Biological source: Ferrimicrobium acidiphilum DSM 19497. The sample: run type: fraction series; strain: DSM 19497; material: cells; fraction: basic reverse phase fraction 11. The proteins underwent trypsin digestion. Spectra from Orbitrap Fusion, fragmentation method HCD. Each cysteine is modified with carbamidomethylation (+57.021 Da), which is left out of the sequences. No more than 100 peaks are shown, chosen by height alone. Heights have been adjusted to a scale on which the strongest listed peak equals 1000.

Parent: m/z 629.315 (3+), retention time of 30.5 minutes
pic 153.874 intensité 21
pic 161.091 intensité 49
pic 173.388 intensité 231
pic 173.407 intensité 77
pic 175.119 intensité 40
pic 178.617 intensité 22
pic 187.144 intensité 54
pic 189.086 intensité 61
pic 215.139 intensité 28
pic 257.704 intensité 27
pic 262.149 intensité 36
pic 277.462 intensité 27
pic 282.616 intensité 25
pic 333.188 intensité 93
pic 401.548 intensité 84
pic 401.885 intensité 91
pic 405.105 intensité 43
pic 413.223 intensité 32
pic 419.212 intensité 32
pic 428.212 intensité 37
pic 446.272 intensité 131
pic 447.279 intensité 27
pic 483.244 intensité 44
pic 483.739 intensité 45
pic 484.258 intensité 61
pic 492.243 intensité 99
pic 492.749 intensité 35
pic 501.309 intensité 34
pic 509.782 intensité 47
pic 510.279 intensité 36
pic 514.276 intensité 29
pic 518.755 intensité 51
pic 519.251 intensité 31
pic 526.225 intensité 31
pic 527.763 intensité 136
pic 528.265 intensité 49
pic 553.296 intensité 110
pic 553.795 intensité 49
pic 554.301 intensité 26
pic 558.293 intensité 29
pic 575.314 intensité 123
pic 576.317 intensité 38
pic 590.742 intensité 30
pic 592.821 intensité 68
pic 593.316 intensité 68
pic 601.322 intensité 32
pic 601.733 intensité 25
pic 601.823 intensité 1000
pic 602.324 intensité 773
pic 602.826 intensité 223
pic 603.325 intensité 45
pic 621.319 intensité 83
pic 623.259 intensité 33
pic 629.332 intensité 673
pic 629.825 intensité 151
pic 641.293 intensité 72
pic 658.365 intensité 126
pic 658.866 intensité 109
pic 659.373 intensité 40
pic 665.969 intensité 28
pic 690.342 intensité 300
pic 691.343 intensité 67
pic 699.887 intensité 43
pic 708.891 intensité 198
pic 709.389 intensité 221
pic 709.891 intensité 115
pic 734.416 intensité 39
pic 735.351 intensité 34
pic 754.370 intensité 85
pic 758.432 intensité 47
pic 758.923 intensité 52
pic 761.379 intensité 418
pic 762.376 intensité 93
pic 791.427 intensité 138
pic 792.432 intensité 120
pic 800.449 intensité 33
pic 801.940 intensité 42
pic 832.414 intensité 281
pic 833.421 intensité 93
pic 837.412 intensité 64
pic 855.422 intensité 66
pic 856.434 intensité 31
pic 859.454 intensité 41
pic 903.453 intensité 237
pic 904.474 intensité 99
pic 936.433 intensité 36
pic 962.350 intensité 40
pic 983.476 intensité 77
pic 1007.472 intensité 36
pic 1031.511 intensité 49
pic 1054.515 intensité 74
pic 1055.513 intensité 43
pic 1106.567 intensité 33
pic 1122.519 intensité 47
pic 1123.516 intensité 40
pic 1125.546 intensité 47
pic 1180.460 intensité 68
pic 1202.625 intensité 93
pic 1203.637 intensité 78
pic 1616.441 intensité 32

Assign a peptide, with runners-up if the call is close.
LMHMQLTQAAADEIASR
Certainty: 0.99

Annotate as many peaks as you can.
[(175.119, "y1"), (262.149, "y2"), (333.188, "y3"), (446.272, "y4"), (575.314, "y5"), (690.342, "y6"), (761.379, "y7"), (832.414, "y8"), (903.453, "y9"), (1031.511, "y10"), (641.293, "b5"), (754.370, "b6"), (855.422, "b7"), (428.212, "b7^2"), (983.476, "b8"), (492.243, "b8^2"), (1054.515, "b9"), (527.763, "b9^2"), (1125.546, "b10"), (558.293, "y5-NH3"), (837.412, "b7-H2O"), (419.212, "b7-H2O^2"), (518.755, "b9-H2O^2"), (447.279, "y4 13C"), (492.749, "b8^2 13C"), (528.265, "b9^2 13C"), (576.317, "y5 13C"), (691.343, "y6 13C"), (762.376, "y7 13C"), (833.421, "y8 13C"), (1055.513, "b9 13C")]

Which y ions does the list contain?
y1, y2, y3, y4, y5, y6, y7, y8, y9 and y10.

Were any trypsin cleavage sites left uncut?
Zero.